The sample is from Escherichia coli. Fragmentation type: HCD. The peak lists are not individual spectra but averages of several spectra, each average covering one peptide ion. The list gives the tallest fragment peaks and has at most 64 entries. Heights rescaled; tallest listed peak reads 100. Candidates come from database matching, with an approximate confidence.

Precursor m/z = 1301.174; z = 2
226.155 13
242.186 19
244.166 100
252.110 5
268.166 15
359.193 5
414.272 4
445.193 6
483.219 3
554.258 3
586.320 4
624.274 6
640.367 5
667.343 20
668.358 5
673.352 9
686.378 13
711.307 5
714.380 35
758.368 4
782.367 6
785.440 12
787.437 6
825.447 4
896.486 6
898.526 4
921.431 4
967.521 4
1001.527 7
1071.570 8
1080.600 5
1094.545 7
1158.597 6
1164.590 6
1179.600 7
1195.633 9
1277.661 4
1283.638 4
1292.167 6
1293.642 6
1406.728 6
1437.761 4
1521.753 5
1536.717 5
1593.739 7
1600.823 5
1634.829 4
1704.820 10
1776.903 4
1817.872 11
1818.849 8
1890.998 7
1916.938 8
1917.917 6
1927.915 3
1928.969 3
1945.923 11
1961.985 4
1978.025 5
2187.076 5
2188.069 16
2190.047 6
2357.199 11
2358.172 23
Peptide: ATLKPEGQAALDQ[+0.9840]LYSQLSNLDPK
Chance of being right: 0.99
Not ruled out: none
PTMs: deamidation on Q13; Molecular formula: C114H185N29O40; Bonds covered: 14 of 23; Taxon: Escherichia coli; Order taken from the database: A1-L3, P5-E6, G7-Q8, Q13-L14, S16-L18, N20-L21, P23-K24
Ion assignments: 226.16 y2-H2O; 242.19 int(LK); 244.17 y2; 268.17 b3-H2O; 359.19 y3; 414.27 b4; 483.22 int(PEGQA); 554.26 int(PEGQAA); 586.32 y5; 640.37 b6; 673.35 y6; 825.45 b8; 896.49 b9; 967.52 b10; 1001.53 y9; 1080.60 b11; 1094.55 y20++; 1158.60 y21++; 1164.59 y10; 1179.60 b22++; 1195.63 b12; 1292.17 p-H2O++; 1406.73 y12; 1437.76 b14; 1521.75 y13; 1600.82 b15; 1634.83 y14; 1776.90 y16; 1961.99 y18; 2188.07 y20; 2358.17 b22